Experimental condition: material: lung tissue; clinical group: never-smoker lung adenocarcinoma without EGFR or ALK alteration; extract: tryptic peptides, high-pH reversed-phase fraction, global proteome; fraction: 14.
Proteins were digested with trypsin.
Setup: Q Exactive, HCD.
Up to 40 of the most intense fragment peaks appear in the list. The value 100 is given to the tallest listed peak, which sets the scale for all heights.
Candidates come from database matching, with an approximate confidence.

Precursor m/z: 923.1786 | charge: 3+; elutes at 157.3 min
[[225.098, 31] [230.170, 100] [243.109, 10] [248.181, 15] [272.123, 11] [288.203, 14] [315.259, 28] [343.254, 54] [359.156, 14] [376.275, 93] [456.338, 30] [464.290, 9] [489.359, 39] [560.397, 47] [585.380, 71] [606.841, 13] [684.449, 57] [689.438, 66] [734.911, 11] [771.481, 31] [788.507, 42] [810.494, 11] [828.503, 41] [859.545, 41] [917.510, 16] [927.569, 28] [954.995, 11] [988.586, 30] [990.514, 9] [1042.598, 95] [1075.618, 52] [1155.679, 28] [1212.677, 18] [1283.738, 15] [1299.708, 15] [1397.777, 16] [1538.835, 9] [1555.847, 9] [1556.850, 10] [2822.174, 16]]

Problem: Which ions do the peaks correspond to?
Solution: internal-SH (225.098) | cleaved tag (230.170) | internal-QN (243.109) | internal-GVD (272.123) | a1+ (315.259) | b1+ (343.254) | internal-SGVD (359.156) | y1+ (376.275) | b2+ (456.338) | y2+ (489.359) | y3+ (560.397) | b3+ (585.380) | y9++ (606.841) | b4+ (684.449) | y4+ (689.438) | b5+ (771.481) | y5+ (788.507) | b6-H2O+ (810.494) | b6+ (828.503) | y6+ (859.545) | prec-NH3+++ (917.510) | b7+ (927.569) | b16++ (954.995) | y7+ (988.586) | b17++ (990.514) | b8+ (1042.598) | y8+ (1075.618) | b9+ (1155.679) | y9+ (1212.677) | b10+ (1283.738) | y10+ (1299.708) | b11+ (1397.777) | b13-NH3+ (1538.835) | b13+ (1555.847) | b13+ M+1 (1556.850)

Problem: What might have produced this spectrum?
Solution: [+229.1629]-ILEVSGVDLQNASHSEAVEAIK[+229.1629], probability 99%

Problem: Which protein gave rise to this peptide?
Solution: InaD-like protein (PATJ, Q8NI35), residues 1125 to 1146.